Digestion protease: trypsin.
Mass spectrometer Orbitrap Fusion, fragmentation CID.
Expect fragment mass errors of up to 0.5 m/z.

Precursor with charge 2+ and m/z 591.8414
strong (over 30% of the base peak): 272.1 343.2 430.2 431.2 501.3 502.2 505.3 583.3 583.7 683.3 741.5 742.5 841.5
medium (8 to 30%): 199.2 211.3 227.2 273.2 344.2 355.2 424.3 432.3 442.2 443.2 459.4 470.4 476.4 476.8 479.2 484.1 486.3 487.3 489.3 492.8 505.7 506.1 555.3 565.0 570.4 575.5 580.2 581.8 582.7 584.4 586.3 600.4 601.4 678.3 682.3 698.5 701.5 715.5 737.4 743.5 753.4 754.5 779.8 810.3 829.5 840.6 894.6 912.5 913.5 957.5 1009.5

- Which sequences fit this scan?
  LLQDLVASAPR
Estimated probability: 0.99

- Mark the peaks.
  a2	199.2
b2	227.2
y2	272.1
y3	343.2
b3	355.2
y4	430.2
a4	442.2
y5	501.3
y6	600.4
b6	682.3
b7	753.4
b8	840.6

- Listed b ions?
  b2, b3, b6, b7 and b8.

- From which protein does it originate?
  Eukaryotic translation initiation factor 3 subunit F (AB1Y20_007574, A0AB34IVL8), residues 235 to 245.

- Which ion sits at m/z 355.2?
  It is b3 at m/z 355.2: the first 3 residues (LLQ), charge 1+.

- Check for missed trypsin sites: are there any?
  Count: 0.